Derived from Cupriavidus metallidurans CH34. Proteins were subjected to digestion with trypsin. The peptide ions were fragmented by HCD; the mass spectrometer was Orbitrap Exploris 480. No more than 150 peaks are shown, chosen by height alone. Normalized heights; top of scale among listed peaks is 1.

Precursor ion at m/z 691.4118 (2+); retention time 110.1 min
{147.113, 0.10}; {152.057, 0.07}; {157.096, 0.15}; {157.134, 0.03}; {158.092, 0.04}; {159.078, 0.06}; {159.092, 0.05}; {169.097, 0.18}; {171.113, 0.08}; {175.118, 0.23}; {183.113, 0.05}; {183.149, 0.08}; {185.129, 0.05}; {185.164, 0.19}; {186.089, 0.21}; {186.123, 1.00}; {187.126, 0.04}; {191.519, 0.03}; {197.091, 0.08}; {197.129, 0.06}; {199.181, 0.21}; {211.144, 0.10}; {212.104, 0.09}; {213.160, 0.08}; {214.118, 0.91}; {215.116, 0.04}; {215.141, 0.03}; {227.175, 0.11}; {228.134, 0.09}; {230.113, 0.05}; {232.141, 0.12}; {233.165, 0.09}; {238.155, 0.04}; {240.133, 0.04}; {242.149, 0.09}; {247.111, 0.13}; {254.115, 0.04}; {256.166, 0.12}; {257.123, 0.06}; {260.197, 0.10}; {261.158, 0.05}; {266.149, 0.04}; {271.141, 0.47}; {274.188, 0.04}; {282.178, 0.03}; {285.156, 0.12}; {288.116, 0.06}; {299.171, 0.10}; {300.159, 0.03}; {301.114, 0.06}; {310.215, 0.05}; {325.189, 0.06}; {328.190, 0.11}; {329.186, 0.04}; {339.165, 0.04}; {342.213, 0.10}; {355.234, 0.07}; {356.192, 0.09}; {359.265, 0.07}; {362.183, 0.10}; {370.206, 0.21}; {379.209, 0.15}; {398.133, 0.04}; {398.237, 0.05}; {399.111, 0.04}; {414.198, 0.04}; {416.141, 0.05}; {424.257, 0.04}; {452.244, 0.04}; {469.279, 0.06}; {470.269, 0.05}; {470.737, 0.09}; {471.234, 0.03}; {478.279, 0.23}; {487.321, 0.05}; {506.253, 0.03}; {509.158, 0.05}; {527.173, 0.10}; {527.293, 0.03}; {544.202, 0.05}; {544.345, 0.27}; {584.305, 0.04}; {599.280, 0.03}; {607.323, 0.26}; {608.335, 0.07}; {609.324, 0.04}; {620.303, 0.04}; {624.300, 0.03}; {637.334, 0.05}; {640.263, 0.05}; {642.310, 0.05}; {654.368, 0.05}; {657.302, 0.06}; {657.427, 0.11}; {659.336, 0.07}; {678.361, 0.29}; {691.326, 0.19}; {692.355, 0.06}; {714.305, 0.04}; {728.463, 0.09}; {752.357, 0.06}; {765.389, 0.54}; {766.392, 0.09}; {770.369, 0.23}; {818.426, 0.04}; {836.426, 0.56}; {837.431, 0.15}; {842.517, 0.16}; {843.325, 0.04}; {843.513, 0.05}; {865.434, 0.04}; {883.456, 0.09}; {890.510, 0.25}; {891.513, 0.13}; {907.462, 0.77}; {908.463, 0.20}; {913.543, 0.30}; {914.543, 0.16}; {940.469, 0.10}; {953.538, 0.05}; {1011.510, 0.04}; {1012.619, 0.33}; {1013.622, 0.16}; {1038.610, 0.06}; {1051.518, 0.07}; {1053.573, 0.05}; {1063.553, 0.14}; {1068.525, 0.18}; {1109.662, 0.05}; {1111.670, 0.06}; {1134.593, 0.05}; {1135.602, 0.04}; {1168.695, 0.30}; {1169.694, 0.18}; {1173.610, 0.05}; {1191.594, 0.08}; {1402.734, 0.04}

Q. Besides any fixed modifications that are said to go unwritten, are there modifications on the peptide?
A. No, none.

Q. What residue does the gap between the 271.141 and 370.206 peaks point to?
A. Here the gap is 99.065, a match for valine (V) with its residue mass of 99.068.

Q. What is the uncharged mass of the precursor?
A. 1380.809 Da, i.e. (m/z − 1.00728) × 2.

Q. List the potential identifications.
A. NVGVVANAIGQVLK - near certain

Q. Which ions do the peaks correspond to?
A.
- 147.113: y(1)
- 260.197: y(2)
- 359.265: y(3)
- 487.321: y(4)
- 544.345: y(5)
- 657.427: y(6)
- 728.463: y(7)
- 842.517: y(8)
- 913.543: y(9)
- 1012.619: y(10)
- 1111.670: y(11)
- 1168.695: y(12)
- 214.118: b(2)
- 271.141: b(3)
- 370.206: b(4)
- 469.279: b(5)
- 654.368: b(7)
- 197.091: b(2)-NH3
- 254.115: b(3)-NH3
- 452.244: b(5)-NH3
- 637.334: b(7)-NH3
- 186.123: a(2)
- 342.213: a(4)
- 242.149: internal-AIG
- 256.166: internal-VGV
- 257.123: internal-ANA
- 285.156: internal-VAN
- 299.171: internal-NAI
- 355.234: internal-VGVV
- 356.192: internal-VANA
- 398.237: internal-IGQV
- 187.126: a(2) isotope
- 843.513: y(8) isotope
- 914.543: y(9) isotope
- 1013.622: y(10) isotope
- 1169.694: y(12) isotope

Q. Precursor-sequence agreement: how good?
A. Against the calculated m/z of 691.4117, the error is +0.1 ppm.

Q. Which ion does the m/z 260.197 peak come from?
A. m/z 260.197 is labelled y(2), which refers to the last 2 residues (LK), charge 1+.